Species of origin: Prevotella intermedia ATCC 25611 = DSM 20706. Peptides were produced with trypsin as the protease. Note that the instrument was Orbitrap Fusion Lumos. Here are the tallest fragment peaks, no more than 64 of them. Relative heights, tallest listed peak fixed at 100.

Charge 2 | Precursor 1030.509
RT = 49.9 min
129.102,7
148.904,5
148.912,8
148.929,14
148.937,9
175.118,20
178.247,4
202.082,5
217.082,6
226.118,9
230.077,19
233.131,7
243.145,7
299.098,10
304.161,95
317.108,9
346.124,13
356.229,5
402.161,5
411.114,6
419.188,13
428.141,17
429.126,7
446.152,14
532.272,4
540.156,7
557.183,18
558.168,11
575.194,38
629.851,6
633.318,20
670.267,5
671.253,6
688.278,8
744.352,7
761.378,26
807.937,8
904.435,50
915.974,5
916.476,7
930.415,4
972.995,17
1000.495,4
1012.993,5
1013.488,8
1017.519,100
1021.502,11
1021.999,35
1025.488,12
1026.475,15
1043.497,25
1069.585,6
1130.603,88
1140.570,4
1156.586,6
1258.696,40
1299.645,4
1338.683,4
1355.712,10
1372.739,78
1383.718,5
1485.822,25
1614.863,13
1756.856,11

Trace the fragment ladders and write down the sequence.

Precursor m/z 1030.509 at 2+ works out to 2059.003 Da neutral mass.

y series, reading in from the C-terminus, initial value water plus a proton (19.018):
y1 175.118: +156.100 = R
y2 304.161: +129.043 = E
y3 419.188: +115.027 = D
y4 532.272: +113.084 = L/I
y5 633.318: +101.046 = T
y6 761.378: +128.060 = Q
y7 904.435: +143.057 = E(+14.02)
y8 1017.519: +113.084 = L/I
y9 1130.603: +113.084 = L/I
y10 1258.696: +128.093 = K
y11 1372.739: +114.043 = N
y12 1485.822: +113.083 = L/I
y13 1614.863: +129.041 = E
Step from the final y ion to the whole peptide (MH+): 445.15 = an unread stretch

From the N-terminus, the b series, with one proton (1.007) as its origin:
b2 230.077: +229.070 = a gap that fits D + N (order open)
b3 317.108: +87.031 = S
b4 446.152: +129.044 = E
b5 575.194: +129.042 = E
b6 688.278: +113.084 = L/I
b8 930.415: +242.137 = a gap that fits E + L/I, or K + N (order open)
b9 1043.497: +113.082 = L/I
b10 1156.586: +113.089 = L/I
b11 1299.645: +143.059 = E(+14.02)
b ion 1756.856: +457.211 = an unread stretch
Delta mass, final b ion to full peptide (MH+ minus water): 285.14 = a gap that fits E + R, or V + W (order open)

The steps fix [229.070 Da]SEELNKLLE[Methyl]QTLDER, where a mass stands for residues that they leave open. Leu and Ile weigh the same, so both are written L.

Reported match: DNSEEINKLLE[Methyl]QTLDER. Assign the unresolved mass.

229.070 = DN (calculated 229.070)
Calculated mass 2059.007 Da; observed 2059.003 Da.

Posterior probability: 90%
Peak annotations:
  175.118 y_1
  304.161 y_2
  419.188 y_3
  532.272 y_4
  633.318 y_5
  761.378 y_6
  904.435 y_7
  1017.519 y_8
  1130.603 y_9
  1258.696 y_10
  629.851 y_10^2+
  1372.739 y_11
  1485.822 y_12
  1614.863 y_13
  807.937 y_13^2+
  915.974 y_15^2+
  972.995 y_16^2+
  230.077 b_2
  317.108 b_3
  446.152 b_4
  575.194 b_5
  688.278 b_6
  930.415 b_8
  1043.497 b_9
  1156.586 b_10
  1299.645 b_11
  1756.856 b_15
  402.161 y_3-NH3
  744.352 y_6-NH3
  1000.495 y_8-NH3
  1355.712 y_11-NH3
  299.098 b_3-H2O
  428.141 b_4-H2O
  429.126 b_4-NH3
  557.183 b_5-H2O
  558.168 b_5-NH3
  670.267 b_6-H2O
  671.253 b_6-NH3
  1025.488 b_9-H2O
  1026.475 b_9-NH3
  202.082 a_2
  1021.502 p-H2O^2+
  1021.999 p-NH3^2+
  217.082 internal SE
  243.145 internal NK
  346.124 internal SEE
  356.229 internal INK
  916.476 y_15^2+ M+1